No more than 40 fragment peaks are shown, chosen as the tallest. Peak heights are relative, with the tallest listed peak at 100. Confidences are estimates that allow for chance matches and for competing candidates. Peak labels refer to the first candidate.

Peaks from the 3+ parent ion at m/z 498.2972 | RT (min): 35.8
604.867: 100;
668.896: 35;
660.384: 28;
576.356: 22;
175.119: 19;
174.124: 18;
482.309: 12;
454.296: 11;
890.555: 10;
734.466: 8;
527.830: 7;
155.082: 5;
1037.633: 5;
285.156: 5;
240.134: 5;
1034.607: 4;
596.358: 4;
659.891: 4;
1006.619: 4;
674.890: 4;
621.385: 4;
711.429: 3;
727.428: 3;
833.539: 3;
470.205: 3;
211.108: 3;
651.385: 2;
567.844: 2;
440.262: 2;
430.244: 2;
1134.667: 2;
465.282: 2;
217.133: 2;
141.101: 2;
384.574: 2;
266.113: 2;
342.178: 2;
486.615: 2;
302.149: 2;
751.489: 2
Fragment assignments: 155.08 is internal GP, 175.12 is y1+, 285.16 is b2+, 302.15 is internal GPF, 342.18 is b3+, 384.57 is y10+++, 454.30 is y8++, 465.28 is y4-NH3+, 482.31 is y4+, 527.83 is y9++, 567.84 is y10-NH3++, 576.36 is y10++, 596.36 is y11-NH3++, 604.87 is y11++, 621.39 is y5-NH3+, 659.89 is b12++, 660.38 is y12-NH3++, 668.90 is y12++, 734.47 is y6-NH3+, 751.49 is y6+, 833.54 is y7-NH3+, 890.56 is y8-NH3+, 1037.63 is y9-NH3+
Sequence: (cam)-VQGPFGVIRPPLR, probability 90%
Formula: C69H113N21O16; Theoretical neutral mass: 1491.8674 Da; Matched intensity: 82%; Bond coverage: 8 of 12; Neutral mass: 1491.870 Da; Stretches of unproven order: G6-V7, I8-R9, P10-L12

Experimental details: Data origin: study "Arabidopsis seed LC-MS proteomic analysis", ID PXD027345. Derived from Arabidopsis thaliana. The sample: strain: Columbia-0; material: germinating seeds; genotype: wild type; extract: total protein, chloroform/methanol precipitation, tryptic digest. The digesting enzyme was trypsin. MS instrument: Q Exactive HF | fragmentation: HCD.